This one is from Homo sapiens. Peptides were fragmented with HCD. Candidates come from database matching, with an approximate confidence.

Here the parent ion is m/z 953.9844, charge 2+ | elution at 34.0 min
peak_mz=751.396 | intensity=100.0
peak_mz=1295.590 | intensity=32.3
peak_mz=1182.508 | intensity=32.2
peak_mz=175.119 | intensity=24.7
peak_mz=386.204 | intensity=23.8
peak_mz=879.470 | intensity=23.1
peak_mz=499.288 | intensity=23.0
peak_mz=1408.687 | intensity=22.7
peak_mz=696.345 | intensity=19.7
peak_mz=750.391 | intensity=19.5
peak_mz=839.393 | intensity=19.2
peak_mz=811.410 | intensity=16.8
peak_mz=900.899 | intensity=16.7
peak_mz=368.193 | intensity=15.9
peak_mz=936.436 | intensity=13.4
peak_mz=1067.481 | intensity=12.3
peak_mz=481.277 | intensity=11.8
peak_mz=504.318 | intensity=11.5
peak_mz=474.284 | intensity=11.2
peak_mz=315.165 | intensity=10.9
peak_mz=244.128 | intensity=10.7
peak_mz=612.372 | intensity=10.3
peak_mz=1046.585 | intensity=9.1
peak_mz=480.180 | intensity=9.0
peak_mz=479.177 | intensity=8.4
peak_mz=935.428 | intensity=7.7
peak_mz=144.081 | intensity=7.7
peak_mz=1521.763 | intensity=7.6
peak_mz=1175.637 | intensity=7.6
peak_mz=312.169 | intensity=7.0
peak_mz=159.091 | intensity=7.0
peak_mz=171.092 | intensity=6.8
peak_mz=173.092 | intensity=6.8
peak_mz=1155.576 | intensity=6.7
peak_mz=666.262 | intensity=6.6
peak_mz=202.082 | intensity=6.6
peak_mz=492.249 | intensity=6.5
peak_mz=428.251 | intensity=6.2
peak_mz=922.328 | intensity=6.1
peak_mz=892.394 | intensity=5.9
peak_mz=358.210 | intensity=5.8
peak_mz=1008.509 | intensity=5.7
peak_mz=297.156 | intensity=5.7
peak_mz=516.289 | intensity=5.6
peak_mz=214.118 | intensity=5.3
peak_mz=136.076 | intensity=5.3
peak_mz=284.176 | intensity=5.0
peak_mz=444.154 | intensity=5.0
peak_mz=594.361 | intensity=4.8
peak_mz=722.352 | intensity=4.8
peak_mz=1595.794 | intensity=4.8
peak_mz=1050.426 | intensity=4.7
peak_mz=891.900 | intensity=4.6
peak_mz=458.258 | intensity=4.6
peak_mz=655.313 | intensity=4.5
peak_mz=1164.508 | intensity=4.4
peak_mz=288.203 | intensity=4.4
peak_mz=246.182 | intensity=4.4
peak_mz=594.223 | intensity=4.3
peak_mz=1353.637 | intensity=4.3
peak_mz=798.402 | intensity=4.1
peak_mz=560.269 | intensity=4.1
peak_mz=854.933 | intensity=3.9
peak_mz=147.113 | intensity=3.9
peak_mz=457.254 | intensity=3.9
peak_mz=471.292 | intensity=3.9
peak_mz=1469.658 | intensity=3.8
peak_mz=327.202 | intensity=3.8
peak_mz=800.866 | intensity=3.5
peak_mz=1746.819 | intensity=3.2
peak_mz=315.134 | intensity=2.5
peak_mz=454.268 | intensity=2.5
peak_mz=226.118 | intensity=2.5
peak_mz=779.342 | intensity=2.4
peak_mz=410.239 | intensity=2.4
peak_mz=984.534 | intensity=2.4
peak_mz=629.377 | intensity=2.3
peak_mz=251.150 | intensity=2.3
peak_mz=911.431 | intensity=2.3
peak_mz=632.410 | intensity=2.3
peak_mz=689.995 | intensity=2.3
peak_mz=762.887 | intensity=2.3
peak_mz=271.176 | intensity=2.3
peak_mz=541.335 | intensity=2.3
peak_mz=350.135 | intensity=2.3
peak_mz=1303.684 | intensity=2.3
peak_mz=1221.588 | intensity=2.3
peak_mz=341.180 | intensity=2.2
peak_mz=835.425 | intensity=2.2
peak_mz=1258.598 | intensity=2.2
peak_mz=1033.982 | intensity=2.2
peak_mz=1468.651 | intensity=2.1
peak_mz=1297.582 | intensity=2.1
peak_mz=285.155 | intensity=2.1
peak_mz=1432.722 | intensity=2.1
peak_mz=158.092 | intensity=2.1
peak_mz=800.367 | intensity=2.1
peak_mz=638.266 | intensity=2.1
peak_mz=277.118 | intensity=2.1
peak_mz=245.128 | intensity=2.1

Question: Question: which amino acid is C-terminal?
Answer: The residue is lysine (K).

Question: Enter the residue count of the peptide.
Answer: Its length is 18 residues.

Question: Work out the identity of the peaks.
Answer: 147.113 (y1); 246.182 (y2); 492.249 (y4); 655.313 (y5); 839.393 (y7); 1067.481 (y9); 1182.508 (y10); 1295.590 (y11); 1408.687 (y12); 1521.763 (y13); 173.092 (b2); 244.128 (b3); 315.165 (b4); 386.204 (b5); 499.288 (b6); 612.372 (b7); 935.428 (y8-H2O); 1164.508 (y10-H2O); 226.118 (b3-H2O); 297.156 (b4-H2O); 368.193 (b5-H2O); 481.277 (b6-H2O); 594.361 (b7-H2O); 358.210 (a5); 471.292 (a6); 214.118 (internal AAA); 285.155 (internal AAAA); 327.202 (internal AAAI); 594.223 (internal PSYMD); 136.076 (imm. Y)

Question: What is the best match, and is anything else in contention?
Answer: {"TAAAAIILN(deam)NNPSYMDVK": "very likely, 95%"}

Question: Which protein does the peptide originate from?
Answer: Microsomal triglyceride transfer protein large subunit (MTTP, P55157), residues 541 to 558.